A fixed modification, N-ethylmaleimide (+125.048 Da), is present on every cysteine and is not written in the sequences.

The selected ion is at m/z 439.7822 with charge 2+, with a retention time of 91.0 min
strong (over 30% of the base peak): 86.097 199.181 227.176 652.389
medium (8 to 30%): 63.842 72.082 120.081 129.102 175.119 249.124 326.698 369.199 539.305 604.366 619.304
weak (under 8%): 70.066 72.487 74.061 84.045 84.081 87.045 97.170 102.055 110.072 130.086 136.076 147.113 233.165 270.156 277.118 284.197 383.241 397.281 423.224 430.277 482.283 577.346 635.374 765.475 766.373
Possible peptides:
* LILGIGHR - 99%
Mods: none
Matched intensity: 68%
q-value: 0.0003
Measured neutral mass: 877.550 Da
Peak labels:
immonium L/I: 86.097
immonium H: 110.072
y1: 175.119
a2: 199.181
b2: 227.176
y5++: 270.156
int ILG: 284.197
y6++: 326.698
y3: 369.199
y7++: 383.241
b4: 397.281
y4: 482.283
y5: 539.305
y6: 652.389
y7: 765.475

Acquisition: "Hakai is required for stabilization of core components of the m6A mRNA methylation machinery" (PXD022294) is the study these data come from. The sample was prepared from Drosophila melanogaster. Recorded for this sample: strain: S2R+; material: cells; genotype: control knockdown (lacZ dsRNA). Digest: trypsin. Note that the data were acquired on Q Exactive Plus with HCD fragmentation.